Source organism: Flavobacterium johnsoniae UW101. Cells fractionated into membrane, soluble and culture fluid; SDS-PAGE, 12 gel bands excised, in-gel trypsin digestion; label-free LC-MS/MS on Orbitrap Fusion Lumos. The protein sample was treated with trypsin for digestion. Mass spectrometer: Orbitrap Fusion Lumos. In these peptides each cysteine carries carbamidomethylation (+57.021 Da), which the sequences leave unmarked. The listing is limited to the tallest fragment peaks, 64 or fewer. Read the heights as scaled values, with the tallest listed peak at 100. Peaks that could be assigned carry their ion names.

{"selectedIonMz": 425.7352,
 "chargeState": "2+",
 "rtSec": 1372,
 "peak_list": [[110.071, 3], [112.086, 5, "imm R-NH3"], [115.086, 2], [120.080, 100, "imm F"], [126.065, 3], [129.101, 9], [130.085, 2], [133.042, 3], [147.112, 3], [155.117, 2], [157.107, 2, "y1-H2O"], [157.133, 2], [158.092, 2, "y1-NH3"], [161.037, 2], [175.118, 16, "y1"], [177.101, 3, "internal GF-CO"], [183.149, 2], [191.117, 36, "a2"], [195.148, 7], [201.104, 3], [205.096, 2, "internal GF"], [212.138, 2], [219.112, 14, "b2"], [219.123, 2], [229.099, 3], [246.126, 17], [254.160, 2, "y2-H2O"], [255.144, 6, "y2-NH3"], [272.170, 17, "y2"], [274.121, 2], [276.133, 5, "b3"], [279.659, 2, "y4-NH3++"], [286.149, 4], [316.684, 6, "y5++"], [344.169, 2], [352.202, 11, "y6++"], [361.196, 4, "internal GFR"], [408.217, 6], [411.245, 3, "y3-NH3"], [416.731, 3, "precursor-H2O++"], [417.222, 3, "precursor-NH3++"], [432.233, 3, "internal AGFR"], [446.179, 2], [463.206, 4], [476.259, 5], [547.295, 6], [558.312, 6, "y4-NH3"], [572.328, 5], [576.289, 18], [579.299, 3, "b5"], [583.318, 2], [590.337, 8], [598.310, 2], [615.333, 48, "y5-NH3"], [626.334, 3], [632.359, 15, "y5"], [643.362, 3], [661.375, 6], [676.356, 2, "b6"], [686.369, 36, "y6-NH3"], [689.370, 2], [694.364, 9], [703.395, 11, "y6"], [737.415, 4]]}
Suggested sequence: FAGFRPR
Est. probability: 98%
PTMs: none
Molecular formula: C40H59N13O8
Precursor mass error: -6.0 ppm
Matched intensity: 69%
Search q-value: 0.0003
Measured neutral mass: 849.456 Da
Order not shown by the fragments: F4-R5